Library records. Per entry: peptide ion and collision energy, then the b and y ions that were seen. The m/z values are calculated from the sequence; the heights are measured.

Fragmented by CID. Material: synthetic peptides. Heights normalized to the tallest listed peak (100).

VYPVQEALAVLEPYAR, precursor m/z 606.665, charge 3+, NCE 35
[175.1190,2%] [y_1] [246.1561,1%] [y_2] [253.6397,5%] [y_4^2+] [263.1390,10%] [b_2] [318.1610,1%] [y_5^2+]
[374.7030,10%] [y_6^2+] [409.2194,2%] [y_3] [424.2372,9%] [y_7^2+] [459.2602,6%] [b_4] [459.7558,6%] [y_8^2+]
[506.2722,97%] [y_4] [516.2979,2%] [y_9^2+] [551.8164,5%] [y_10^2+] [587.3188,6%] [b_5] [635.3148,100%] [y_5]
[716.3614,6%] [b_6] [748.3988,55%] [y_6] [778.4276,49%] [y_14^2+] [787.3985,9%] [b_7] [847.4672,14%] [y_7]
[900.4825,8%] [b_8] [918.5043,5%] [y_8] [971.5197,30%] [b_9] [1070.5880,37%] [b_10] [1183.6721,2%] [b_11]
[1312.7147,2%] [b_12]

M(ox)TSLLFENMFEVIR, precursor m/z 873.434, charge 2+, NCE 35
[249.0903,1%] [b_2] [288.2030,8%] [y_2] [387.2714,12%] [y_3] [449.2065,6%] [b_4] [516.3140,22%] [y_4]
[562.2905,10%] [b_5] [592.7921,4%] [y_9^2+] [649.3341,2%] [y_10^2+] [663.3824,26%] [y_5] [705.8762,2%] [y_11^2+]
[709.3589,15%] [b_6] [749.3922,7%] [y_12^2+] [794.4229,24%] [y_6] [799.9160,8%] [y_13^2+] [838.4015,12%] [b_7]
[908.4658,43%] [y_7] [952.4445,6%] [b_8] [1037.5084,44%] [y_8] [1083.4850,13%] [b_9] [1184.5769,100%] [y_9]
[1230.5533,5%] [b_10] [1297.6609,34%] [y_10] [1359.5959,8%] [b_11] [1410.7450,13%] [y_11] [1458.6643,12%] [b_12]
[1497.7770,7%] [y_12] [1571.7484,21%] [b_13]

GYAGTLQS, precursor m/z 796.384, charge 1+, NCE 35
[234.1084,2%] [y_2] [347.1925,9%] [y_3] [448.2402,2%] [y_4] [450.1983,12%] [b_5] [505.2617,14%] [y_5]
[563.2824,75%] [b_6] [576.2988,61%] [y_6] [691.3409,100%] [b_7]